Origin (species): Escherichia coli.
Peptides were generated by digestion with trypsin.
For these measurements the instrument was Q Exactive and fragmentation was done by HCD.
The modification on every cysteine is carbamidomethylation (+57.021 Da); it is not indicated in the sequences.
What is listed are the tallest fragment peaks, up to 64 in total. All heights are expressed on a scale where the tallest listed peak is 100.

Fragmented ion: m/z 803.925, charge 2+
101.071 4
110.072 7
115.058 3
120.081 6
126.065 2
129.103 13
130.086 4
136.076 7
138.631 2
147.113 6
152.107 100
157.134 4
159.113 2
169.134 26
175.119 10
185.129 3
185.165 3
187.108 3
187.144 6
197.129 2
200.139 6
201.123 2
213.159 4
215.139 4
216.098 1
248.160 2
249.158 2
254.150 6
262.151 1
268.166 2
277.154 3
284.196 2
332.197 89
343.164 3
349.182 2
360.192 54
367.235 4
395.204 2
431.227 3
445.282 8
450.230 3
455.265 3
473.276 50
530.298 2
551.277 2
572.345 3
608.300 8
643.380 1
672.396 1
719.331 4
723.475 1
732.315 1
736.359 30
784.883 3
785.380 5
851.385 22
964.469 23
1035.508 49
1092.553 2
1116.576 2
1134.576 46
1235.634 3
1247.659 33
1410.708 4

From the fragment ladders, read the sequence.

The precursor is at m/z 803.925, its charge is 2+, and its neutral mass is 1605.835 Da.

The y ions, taken from the C-terminus, build up from water plus a proton (19.018):
y1 175.119: +156.101 = R
y2 262.151: +87.032 = S
y3 349.182: +87.031 = S
y4 450.230: +101.048 = T
y5 551.277: +101.047 = T
y6 608.300: +57.023 = G
y7 736.359: +128.059 = Q
y8 851.385: +115.026 = D
y9 964.469: +113.084 = L/I
y10 1035.508: +71.039 = A
y11 1134.576: +99.068 = V
y12 1247.659: +113.083 = L/I
Interval from the last y ion to the full peptide (MH+): 359.18 = an open gap

Starting from a proton (1.007), the b series reads from the N-terminus:
b ion 360.192: +359.185 = an open gap
b ion 473.276: +113.084 = L/I
b ion 572.345: +99.069 = V
b ion 643.380: +71.035 = A

What the steps support is (359.185 Da)LVALDQGTTSSR; they leave the rest open. L = Leu or Ile.

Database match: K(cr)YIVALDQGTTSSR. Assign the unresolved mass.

- K(cr)Y: calculated 359.185, observed 359.185
Its calculated mass is 1605.836 Da, and the precursor gives 1605.835.

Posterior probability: 99%
Assignments: {"101.071": "immonium Q", "136.076": "immonium Y", "157.134": "internal-AL-CO", "169.134": "a1", "175.119": "y1", "185.129": "internal-AL", "185.165": "internal-IV-CO", "213.159": "internal-IV", "249.158": "internal-YI-CO", "262.151": "y2", "277.154": "internal-YI", "284.196": "internal-IVA", "332.197": "a2", "343.164": "b2-NH3", "349.182": "y3", "360.192": "b2", "445.282": "a3", "450.230": "y4", "455.265": "b3-H2O", "473.276": "b3", "551.277": "y5", "572.345": "b4", "608.300": "y6", "643.380": "b5", "719.331": "y7-NH3", "736.359": "y7", "851.385": "y8", "964.469": "y9", "1035.508": "y10", "1134.576": "y11", "1247.659": "y12"}